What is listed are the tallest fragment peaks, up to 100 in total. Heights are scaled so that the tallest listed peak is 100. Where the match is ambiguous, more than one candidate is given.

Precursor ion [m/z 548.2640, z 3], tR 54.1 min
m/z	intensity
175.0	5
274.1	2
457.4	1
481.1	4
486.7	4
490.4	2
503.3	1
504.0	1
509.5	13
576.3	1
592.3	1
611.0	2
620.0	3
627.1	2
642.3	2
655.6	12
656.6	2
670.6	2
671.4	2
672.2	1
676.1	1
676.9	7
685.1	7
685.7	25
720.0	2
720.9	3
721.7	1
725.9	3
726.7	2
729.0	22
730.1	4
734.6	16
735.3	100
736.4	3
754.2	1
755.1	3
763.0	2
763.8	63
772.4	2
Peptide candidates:
* DAFGTAHRAHSSMVGV	secure, 99%
PTMs: none; Chemical formula: C69H107N23O22S; Precursor mass error: +1.2 ppm; Bonds covered: 6 of 15; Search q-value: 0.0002; Organism: Schizosaccharomyces pombe; Order not fixed by the main ion series: D1-A2, G4-S12
Peak annotations:
  175.0 y2
  509.5 b15^3
  620.0 b12^2
  655.6 y13^2
  685.7 b13^2
  720.0 y14-18^2
  725.9 b14-18^2
  729.0 y14^2
  735.3 b14^2
  763.8 b15^2

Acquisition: Sampled organism(s): Schizosaccharomyces pombe OY26. Sample details: strain: oy26; material: whole cell lysate; extract: in-gel digest with AspN. The digestion used Asp-N. Note that the data were acquired on LTQ Orbitrap Elite with CID fragmentation. Fragments were measured at unit resolution, so match them within 0.5 m/z.